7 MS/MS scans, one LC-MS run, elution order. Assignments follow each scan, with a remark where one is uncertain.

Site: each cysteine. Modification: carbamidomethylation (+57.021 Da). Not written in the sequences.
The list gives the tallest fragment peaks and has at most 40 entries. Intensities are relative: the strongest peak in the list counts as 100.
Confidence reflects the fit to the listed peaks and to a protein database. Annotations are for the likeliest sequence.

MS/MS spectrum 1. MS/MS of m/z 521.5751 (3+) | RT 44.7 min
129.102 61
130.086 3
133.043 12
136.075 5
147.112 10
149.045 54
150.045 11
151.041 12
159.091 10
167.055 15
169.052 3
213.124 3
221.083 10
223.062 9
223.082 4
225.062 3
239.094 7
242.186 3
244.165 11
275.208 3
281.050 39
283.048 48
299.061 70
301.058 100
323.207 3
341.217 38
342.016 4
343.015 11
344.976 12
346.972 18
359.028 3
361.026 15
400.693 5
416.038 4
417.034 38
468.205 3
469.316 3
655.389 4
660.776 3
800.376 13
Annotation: 147.11: y(1) +K; 244.17: y(2) +P; 341.22: y(3) +P; 469.32: y(4) +K; 655.39: y(5) +W; 129.10: y(1)-18; 130.09: y(1)-17; 323.21: y(3)-18; 133.04: a(1); 159.09: imm. W
Top hit: CKESGCGEWKPPK (0.90)
Formula: C66H103N19O21S2
Calculated mass: 1561.7017 Da
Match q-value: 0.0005
Source protein: Calnexin (TRIADDRAFT_50321, B3RYH9)
Observed mass: 1561.703 Da

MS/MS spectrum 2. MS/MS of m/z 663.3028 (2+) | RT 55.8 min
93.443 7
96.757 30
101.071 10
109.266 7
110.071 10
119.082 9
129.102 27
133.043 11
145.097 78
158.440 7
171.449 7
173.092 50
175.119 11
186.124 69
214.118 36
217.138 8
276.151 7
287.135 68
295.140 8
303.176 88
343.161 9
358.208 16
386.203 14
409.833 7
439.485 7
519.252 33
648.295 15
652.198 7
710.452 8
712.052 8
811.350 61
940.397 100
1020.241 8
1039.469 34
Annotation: 175.12: y(1) +R; 303.18: y(2) +Q; 519.25: y(4) +TD; 648.30: y(5) +E; 811.35: y(6) +Y; 940.40: y(7) +E; 1039.47: y(8) +V; 173.09: b(2) +TA; 287.14: b(3) +N; 386.20: b(4) +V; 145.10: a(2); 358.21: a(4); 186.12: internal NV-28; 214.12: internal NV; 343.16: internal NVE; 101.07: imm. Q
Top hit: TANVEYETDQR (0.99)
Formula: C54H84N16O23
Calculated mass: 1324.5895 Da
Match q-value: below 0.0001
Source protein: Elongation factor Tu (TRIADDRAFT_63365, B3S4D9)
Observed mass: 1324.591 Da

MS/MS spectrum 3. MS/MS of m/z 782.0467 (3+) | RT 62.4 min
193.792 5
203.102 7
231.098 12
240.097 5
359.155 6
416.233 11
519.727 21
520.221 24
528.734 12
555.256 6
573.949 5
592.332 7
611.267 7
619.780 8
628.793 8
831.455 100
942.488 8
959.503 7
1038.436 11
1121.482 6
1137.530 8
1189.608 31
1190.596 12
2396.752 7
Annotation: 592.33: y(5); 831.46: y(8) +PAA; 416.23: y(8)^2; 1189.61: y(11) +TEQ; 528.73: b(10)^2; 628.79: b(12)^2 +VT; 942.49: y(9)-17; 519.73: b(10)-18^2; 520.22: b(10)-17^2; 1137.53: b(11)-18; 203.10: internal TE-28; 231.10: internal TE; 359.16: internal TEQ
Top hit: [Gln->pyro-Glu]-QAEDKTNANTVTEQPAATESKK (0.90)
Formula: C96H158N28O40
Calculated mass: 2343.1190 Da
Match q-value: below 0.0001
Source protein: PID domain-containing protein (TRIADDRAFT_58883, B3S3X8)
Observed mass: 2343.118 Da

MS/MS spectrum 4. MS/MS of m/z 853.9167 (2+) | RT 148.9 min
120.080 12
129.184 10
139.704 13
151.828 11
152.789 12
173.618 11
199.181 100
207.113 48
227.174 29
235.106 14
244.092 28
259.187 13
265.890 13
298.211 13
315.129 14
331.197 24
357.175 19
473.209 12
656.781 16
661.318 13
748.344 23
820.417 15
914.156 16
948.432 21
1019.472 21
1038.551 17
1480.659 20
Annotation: 331.20: y(3) +PSK; 661.32: y(6) +TDN; 748.34: y(7) +S; 948.43: y(9) +AE; 1019.47: y(10) +A; 1480.66: y(14); 227.17: b(2) +II; 298.21: b(3) +A; 199.18: a(2); 244.09: internal EN; 315.13: internal AEN; 120.08: imm. F
Top hit: IIAENFAAESTDNPSK (0.90)
Formula: C73H115N19O28
Calculated mass: 1705.8159 Da
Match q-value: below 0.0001
Source protein: Protein HTATIP2 (TRIADDRAFT_55521, B3RV44)
Observed mass: 1705.819 Da

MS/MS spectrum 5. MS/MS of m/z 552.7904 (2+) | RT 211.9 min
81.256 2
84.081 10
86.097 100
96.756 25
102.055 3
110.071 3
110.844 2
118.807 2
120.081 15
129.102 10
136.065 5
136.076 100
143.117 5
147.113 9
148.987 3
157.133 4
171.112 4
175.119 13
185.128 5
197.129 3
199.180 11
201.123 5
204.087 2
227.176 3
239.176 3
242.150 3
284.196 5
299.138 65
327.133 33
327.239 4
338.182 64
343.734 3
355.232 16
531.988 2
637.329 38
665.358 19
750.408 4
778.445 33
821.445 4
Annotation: 175.12: y(1) +R; 338.18: y(2) +Y; 665.36: y(5) +IVD; 778.45: y(6) +L; 327.13: b(2) +YY; 299.14: a(2); 199.18: internal LI-28; 227.18: internal LI; 86.10: imm. L/I; 136.08: imm. Y
Top hit: YYLIVDYR (0.90)
Formula: C54H77N11O14
Calculated mass: 1103.5651 Da
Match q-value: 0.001
Source protein: 14-3-3 protein epsilon (TRIADDRAFT_63383, B3S6H3)
Observed mass: 1103.566 Da

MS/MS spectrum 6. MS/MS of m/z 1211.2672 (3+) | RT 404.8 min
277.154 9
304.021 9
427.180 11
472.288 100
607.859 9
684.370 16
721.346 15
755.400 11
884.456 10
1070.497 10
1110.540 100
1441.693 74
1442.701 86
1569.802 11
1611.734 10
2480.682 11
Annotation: 472.29: y(4); 684.37: y(6) +PD; 755.40: y(7) +A; 884.46: y(8) +E; 1110.54: y(10) +PE; 1441.69: y(13) +PSF; 721.35: y(13)^2; 277.15: b(2) +YI; 427.18: internal PEEA; 1442.70: y(13) isotope
Top hit: YILGSLSHILDQEVSGYSDLPSFPEEAPDPTVR (0.60)
Observed mass: 3630.780 Da

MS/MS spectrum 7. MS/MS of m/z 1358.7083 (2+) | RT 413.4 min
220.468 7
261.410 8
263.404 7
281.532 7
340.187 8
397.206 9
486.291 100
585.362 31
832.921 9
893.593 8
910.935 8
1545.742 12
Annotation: 486.29: y(4); 585.36: y(5) +V; 1545.74: b(13); 340.19: internal PLE; 397.21: internal PEGL
Top hit: GLITPEGLQYYFYSADSLIVPLEK (0.60)
Observed mass: 2715.402 Da

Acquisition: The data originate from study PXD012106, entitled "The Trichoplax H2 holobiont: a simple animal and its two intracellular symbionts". Source species: Trichoplax sp. H2. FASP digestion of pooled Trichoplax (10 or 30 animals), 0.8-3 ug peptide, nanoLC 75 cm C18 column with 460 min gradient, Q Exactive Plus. Sample details: material: whole animals. Cleaved with trypsin. The data were collected using HCD fragmentation.